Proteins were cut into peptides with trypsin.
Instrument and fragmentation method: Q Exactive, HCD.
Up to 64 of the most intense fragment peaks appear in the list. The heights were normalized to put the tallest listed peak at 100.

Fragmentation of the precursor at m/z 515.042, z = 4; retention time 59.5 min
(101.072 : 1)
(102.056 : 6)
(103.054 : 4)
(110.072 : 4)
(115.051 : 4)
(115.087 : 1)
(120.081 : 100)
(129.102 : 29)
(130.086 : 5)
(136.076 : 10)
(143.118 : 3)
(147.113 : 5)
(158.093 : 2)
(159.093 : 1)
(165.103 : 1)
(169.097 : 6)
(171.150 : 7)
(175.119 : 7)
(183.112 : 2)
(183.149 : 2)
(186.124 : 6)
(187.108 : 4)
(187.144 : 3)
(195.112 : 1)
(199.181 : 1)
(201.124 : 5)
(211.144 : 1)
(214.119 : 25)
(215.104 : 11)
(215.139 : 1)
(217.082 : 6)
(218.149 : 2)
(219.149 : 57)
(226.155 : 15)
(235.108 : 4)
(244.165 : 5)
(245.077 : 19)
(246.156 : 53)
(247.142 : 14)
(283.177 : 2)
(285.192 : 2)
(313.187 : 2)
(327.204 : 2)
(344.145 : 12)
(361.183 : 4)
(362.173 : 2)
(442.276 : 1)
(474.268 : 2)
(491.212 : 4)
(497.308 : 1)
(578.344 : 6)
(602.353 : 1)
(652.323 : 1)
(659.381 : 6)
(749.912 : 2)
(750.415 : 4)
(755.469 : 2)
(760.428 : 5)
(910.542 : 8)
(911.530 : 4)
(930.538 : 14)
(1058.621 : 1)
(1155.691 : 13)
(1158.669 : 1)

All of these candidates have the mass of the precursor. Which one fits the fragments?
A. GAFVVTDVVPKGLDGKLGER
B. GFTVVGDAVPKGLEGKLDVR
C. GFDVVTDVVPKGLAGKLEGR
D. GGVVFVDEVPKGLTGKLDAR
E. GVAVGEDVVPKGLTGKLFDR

D, peptide GGVVFVDEVPKGLTGKLDAR. Matching b and y ions: 5 for A, 2 for B, 5 for C, 15 for D and 2 for E.

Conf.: 0.99
Fragment assignments: 120.081 imm. F, 219.149 internal VF-CO, 246.156 y2, 214.119 b3, 245.077 internal DE, 226.155 internal PK, 930.538 y9, 247.142 internal VF, 1155.691 y11, 344.145 internal VDE, 215.104 internal VD, 175.119 y1, 186.124 a3, 102.056 imm. E, 659.381 y6, 578.344 y11++, 217.082 internal DE-CO, 760.428 y7, 361.183 y3, 115.051 b2, 187.108 internal VD-CO, 491.212 internal FVDE, 187.144 internal LT-CO, 285.192 a4, 313.187 b4, 362.173 internal FVD, 474.268 y4, 283.177 internal PKG, 158.093 y1-NH3, 749.912 y14++, 215.139 internal LT, 497.308 internal PKGLT, 1058.621 y10, 602.353 y5